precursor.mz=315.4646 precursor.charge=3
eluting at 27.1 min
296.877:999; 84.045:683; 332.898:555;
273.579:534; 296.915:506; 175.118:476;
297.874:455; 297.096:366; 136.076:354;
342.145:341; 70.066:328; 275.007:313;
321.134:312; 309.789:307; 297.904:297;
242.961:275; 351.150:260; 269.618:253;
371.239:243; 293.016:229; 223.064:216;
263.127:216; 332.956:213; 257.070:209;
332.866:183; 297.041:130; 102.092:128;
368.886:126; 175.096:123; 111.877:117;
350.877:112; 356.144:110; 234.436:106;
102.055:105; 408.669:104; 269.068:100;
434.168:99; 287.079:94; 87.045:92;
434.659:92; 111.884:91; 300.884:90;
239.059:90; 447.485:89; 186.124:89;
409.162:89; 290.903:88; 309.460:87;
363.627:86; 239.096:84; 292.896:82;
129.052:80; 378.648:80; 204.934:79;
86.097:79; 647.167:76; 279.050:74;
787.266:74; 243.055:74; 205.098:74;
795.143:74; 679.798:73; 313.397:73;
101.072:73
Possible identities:
1. QDYEPVR, carrying a calcium ion in place of two protons (+37.947 Da) at an undetermined site | 90%
Protein: Plasma membrane calcium-transporting ATPase 2 (Atp2b2, Q9R0K7)
Peak identities:
296.877:999 <?>; 84.045:683 <imm(Q-NH3)>; 332.898:555 <?>;
273.579:534 <?>; 296.915:506 <?>; 175.118:476 <y(1)>;
297.874:455 <?>; 297.096:366 <?>; 136.076:354 <imm(Y)>;
342.145:341 <y(5)-H2O^2+>; 70.066:328 <imm(P)>; 275.007:313 <?>;
321.134:312 <?>; 309.789:307 <prec-NH3^3+>; 297.904:297 <?>;
242.961:275 <?>; 351.150:260 <y(5)^2+>; 269.618:253 <y(4)^2+>;
371.239:243 <y(3)>; 293.016:229 <?>; 223.064:216 <?>;
263.127:216 <?>; 332.956:213 <?>; 257.070:209 <?>;
332.866:183 <?>; 297.041:130 <?>; 102.092:128 <?>;
368.886:126 <?>; 175.096:123 <?>; 111.877:117 <?>;
350.877:112 <?>; 356.144:110 <?>; 234.436:106 <y(5)^3+>;
102.055:105 <?>; 408.669:104 <?>; 269.068:100 <?>;
434.168:99 <?>; 287.079:94 <?>; 87.045:92 <?>;
434.659:92 <?>; 111.884:91 <?>; 300.884:90 <?>;
239.059:90 <?>; 447.485:89 <?>; 186.124:89 <y(3)^2+>;
409.162:89 <?>; 290.903:88 <?>; 309.460:87 <prec-H2O^3+>;
363.627:86 <?>; 239.096:84 <?>; 292.896:82 <?>;
129.052:80 <?>; 378.648:80 <?>; 204.934:79 <?>;
86.097:79 <?>; 647.167:76 <?>; 279.050:74 <?>;
787.266:74 <?>; 243.055:74 <?>; 205.098:74 <?>;
795.143:74 <?>; 679.798:73 <?>; 313.397:73 <?>;
101.072:73 <a(1)>

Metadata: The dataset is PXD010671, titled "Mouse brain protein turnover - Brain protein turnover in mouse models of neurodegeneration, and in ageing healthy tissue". The sample was sourced from Mus musculus. The sample: medium: heavy lysine (13C6-lysine) diet. Proteolysis: trypsin. The measurements used Q Exactive as the mass spectrometer and HCD for fragmentation.